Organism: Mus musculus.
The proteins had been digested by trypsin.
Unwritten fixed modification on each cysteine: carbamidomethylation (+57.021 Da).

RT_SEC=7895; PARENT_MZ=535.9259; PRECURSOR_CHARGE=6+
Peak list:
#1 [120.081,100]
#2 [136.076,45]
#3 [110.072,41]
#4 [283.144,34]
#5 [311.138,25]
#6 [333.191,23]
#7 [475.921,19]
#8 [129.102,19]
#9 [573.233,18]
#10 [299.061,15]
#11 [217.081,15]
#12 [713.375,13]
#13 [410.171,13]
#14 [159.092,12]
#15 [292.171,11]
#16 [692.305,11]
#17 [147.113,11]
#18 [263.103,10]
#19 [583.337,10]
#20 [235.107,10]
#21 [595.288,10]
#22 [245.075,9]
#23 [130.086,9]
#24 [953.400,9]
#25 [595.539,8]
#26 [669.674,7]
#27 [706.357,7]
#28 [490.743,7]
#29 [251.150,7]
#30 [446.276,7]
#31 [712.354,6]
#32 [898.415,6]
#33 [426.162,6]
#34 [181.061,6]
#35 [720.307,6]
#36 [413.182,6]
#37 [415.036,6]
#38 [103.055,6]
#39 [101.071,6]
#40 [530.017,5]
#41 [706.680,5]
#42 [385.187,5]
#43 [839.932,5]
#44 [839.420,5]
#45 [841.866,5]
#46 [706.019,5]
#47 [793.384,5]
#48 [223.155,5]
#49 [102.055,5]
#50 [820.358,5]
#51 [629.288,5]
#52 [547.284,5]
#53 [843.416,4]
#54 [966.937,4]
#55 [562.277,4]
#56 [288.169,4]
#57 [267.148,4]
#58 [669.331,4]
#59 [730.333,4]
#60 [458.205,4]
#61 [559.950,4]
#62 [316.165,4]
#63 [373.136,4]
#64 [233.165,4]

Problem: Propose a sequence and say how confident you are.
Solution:
1) YFFDFLDEQAEKHDIRDEDTIHIWK, 0.99

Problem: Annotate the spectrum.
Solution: 101.071 (imm Q), 102.055 (imm E), 110.072 (imm H), 120.081 (imm F), 129.102 (y1-H2O), 130.086 (y1-NH3), 136.076 (imm Y), 147.113 (y1), 159.092 (imm W), 217.081 (DT internal), 223.155 (IH-CO internal), 235.107 (FD-CO internal), 245.075 (DE internal), 251.150 (IH internal), 263.103 (FD internal), 283.144 (a2), 292.171 (y4^2), 311.138 (b2), 316.165 (y2-NH3), 333.191 (y2), 373.136 (DEQ internal), 410.171 (FFD internal), 446.276 (y3), 458.205 (b3), 475.921 (y11^3), 559.950 (y13^3), 573.233 (b4), 583.337 (y4), 692.305 (a5), 713.375 (y11^2), 720.307 (b5), 793.384 (y19^3), 839.420 (y13^2)

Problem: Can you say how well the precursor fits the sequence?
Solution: From the calculated m/z, 535.9255, an error of +0.7 ppm follows.

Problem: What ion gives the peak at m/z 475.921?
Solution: The m/z 475.921 peak is y11^3, meaning the last 11 residues (IRDEDTIHIWK), charge 3+.

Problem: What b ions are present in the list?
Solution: b2, b3, b4 and b5.